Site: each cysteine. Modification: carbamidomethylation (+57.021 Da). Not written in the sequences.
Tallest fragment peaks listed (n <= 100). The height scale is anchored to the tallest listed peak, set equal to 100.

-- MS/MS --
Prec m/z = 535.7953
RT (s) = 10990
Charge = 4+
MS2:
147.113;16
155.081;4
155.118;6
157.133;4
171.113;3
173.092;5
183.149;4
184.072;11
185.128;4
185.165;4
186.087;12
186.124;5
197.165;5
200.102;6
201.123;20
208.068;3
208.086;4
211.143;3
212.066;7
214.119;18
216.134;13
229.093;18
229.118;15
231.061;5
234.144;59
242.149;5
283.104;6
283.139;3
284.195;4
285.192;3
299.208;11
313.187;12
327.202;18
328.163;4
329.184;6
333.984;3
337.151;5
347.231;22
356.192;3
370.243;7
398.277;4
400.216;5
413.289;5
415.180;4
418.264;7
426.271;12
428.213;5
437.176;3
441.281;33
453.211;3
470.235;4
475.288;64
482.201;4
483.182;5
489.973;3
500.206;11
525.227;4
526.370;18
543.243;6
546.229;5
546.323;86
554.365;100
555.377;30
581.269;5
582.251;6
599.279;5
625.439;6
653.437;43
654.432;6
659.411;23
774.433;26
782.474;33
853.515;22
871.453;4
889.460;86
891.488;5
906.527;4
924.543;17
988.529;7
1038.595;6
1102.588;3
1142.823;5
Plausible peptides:
* KVAAALVEAANNVDDLAGALSK - 99%
Modified residues: none
Chemical formula: C92H158N26O32
Theoretical neutral mass: 2139.1535 Da
Precursor mass error: -0.7 ppm
Intensity explained: 80%
Order taken from the database: K1-A3
Interpreted peaks: 147.113 is y1, 157.133 is internal AL-CO, 171.113 is internal VA, 185.128 is internal AL, 186.087 is internal AN, 186.124 is internal NV-CO, 200.102 is internal AGA, 201.123 is y4-NH3^2+, 211.143 is b2-NH3, 214.119 is internal NV, 216.134 is y2-H2O, 229.093 is internal NN, 229.118 is internal VE, 231.061 is internal DD, 234.144 is y2, 242.149 is internal VAA, 284.195 is internal ALV, 299.208 is b3, 313.187 is internal VAAA, 327.202 is internal AAAL, 328.163 is internal NNV, 329.184 is internal GALS, 347.231 is y3, 370.243 is b4, 413.289 is a5, 415.180 is internal DDLA, 418.264 is y4, 441.281 is b5, 475.288 is y5, 526.370 is a6, 546.323 is y6, 554.365 is b6, 625.439 is a7, 653.437 is b7, 659.411 is y7, 774.433 is y8, 782.474 is b8, 853.515 is b9, 871.453 is y9-H2O, 889.460 is y9, 906.527 is b10-H2O, 924.543 is b10, 988.529 is y10, 1038.595 is b11

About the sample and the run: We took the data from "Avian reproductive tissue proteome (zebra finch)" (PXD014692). Organism of origin: Taeniopygia guttata. The study characterises the germline-restricted chromosome (GRC) of the zebra finch and tests whether GRC-linked gene paralogs are translated. Testes from seven males and ovaries from two females were analysed by gel-fractionated shotgun proteomics, searching for peptides specific to GRC-linked versus autosomal paralogs. Recorded for this sample: run type: fraction series; extract: RIPA buffer protein extract, SDS-PAGE in-gel tryptic digest. Digestion enzyme: trypsin. Data were collected with HCD fragmentation on Q Exactive.